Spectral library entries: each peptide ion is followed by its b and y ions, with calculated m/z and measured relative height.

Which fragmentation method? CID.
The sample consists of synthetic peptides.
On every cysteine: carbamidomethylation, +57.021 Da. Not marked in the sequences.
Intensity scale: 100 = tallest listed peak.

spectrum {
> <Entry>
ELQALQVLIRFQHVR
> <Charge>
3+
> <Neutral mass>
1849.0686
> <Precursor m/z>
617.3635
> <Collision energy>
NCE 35
[243.134] 5 (b2)
[274.187] 2 (y2)
[343.690] 1 (y5 2+)
[371.193] 3 (b3)
[411.246] 5 (y3)
[421.741] 20 (y6 2+)
[442.230] 2 (b4)
[478.283] 22 (y7 2+)
[534.825] 31 (y8 2+)
[539.305] 5 (y4)
[555.314] 5 (b5)
[582.859] 7 (b10 2+)
[584.359] 42 (y9 2+)
[648.388] 100 (y10 2+)
[656.393] 3 (b11 2+)
[683.372] 2 (b6)
[686.373] 6 (y5)
[704.930] 65 (y11 2+)
[720.422] 2 (b12 2+)
[740.449] 98 (y12 2+)
[782.441] 2 (b7)
[788.952] 3 (b13 2+)
[804.478] 64 (y13 2+)
[838.486] 3 (b14 2+)
[842.474] 2 (y6)
[861.020] 3 (y14 2+)
[895.525] 2 (b8)
[1008.609] 2 (b9)
}

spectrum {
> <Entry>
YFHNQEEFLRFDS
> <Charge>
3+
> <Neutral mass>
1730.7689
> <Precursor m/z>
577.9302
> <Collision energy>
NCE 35
[221.077] 2 (y2)
[262.627] 1 (y4 2+)
[311.139] 2 (b2)
[319.169] 2 (y5 2+)
[345.653] 3 (b5 2+)
[368.145] 4 (y3)
[392.703] 13 (y6 2+)
[410.175] 22 (b6 2+)
[448.198] 7 (b3)
[457.224] 13 (y7 2+)
[474.696] 36 (b7 2+)
[521.746] 6 (y8 2+)
[524.246] 35 (y4)
[548.230] 28 (b8 2+)
[562.241] 6 (b4)
[604.772] 12 (b9 2+)
[637.330] 47 (y5)
[642.796] 4 (y10 2+)
[682.823] 35 (b10 2+)
[690.299] 7 (b5)
[711.326] 9 (y11 2+)
[756.357] 22 (b11 2+)
[784.399] 59 (y6)
[813.870] 100 (b12 2+)
[819.342] 11 (b6)
[913.441] 18 (y7)
[948.385] 13 (b7)
[1042.484] 2 (y8)
[1095.453] 4 (b8)
}

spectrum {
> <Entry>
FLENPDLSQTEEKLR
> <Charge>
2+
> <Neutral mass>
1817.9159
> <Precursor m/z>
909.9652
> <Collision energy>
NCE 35
[261.160] 3 (b2)
[288.203] 6 (y2)
[390.202] 3 (b3)
[416.298] 14 (y3)
[452.248] 1 (y7 2+)
[495.764] 1 (y8 2+)
[504.245] 15 (b4)
[545.341] 17 (y4)
[552.306] 10 (y9 2+)
[601.298] 3 (b5)
[609.820] 4 (y10 2+)
[658.346] 54 (y11 2+)
[674.383] 12 (y5)
[715.368] 82 (y12 2+)
[716.325] 30 (b6)
[766.367] 2 (b13 2+)
[775.431] 29 (y6)
[779.889] 58 (y13 2+)
[822.909] 1 (b14 2+)
[829.409] 11 (b7)
[836.431] 11 (y14 2+)
[903.489] 4 (y7)
[990.521] 68 (y8)
[1044.500] 4 (b9)
[1103.605] 52 (y9)
[1145.547] 2 (b10)
[1218.632] 13 (y10)
[1274.590] 3 (b11)
[1315.685] 100 (y11)
[1403.633] 5 (b12)
[1429.728] 10 (y12)
[1531.728] 3 (b13)
[1558.771] 7 (y13)
[1644.812] 5 (b14)
}

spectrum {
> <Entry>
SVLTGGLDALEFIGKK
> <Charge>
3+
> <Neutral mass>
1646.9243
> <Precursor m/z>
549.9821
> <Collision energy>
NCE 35
[187.108] 16 (b2)
[300.192] 4 (b3)
[401.239] 4 (b4)
[515.282] 2 (b6)
[595.843] 2 (y11 2+)
[624.353] 18 (y12 2+)
[674.877] 26 (y13 2+)
[731.419] 100 (y14 2+)
}

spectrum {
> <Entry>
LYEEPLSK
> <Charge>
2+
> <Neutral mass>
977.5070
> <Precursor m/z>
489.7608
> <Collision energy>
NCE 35
[234.145] 1 (y2)
[277.155] 29 (b2)
[406.197] 5 (b3)
[433.219] 6 (y7 2+)
[444.282] 8 (y4)
[535.240] 3 (b4)
[573.324] 14 (y5)
[702.367] 100 (y6)
[832.409] 1 (b7)
[865.430] 9 (y7)
}

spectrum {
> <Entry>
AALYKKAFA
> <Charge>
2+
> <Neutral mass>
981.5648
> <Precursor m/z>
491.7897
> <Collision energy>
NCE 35
[143.081] 1 (b2)
[237.123] 6 (y2)
[256.166] 11 (b3)
[364.211] 11 (y6 2+)
[373.732] 3 (b7 2+)
[419.229] 5 (b4)
[420.753] 100 (y7 2+)
[436.255] 11 (y4)
[447.266] 13 (b8 2+)
[456.271] 77 (y8 2+)
[547.324] 2 (b5)
[564.350] 28 (y5)
[675.419] 6 (b6)
[727.414] 42 (y6)
[746.456] 10 (b7)
[840.498] 15 (y7)
[893.524] 1 (b8)
}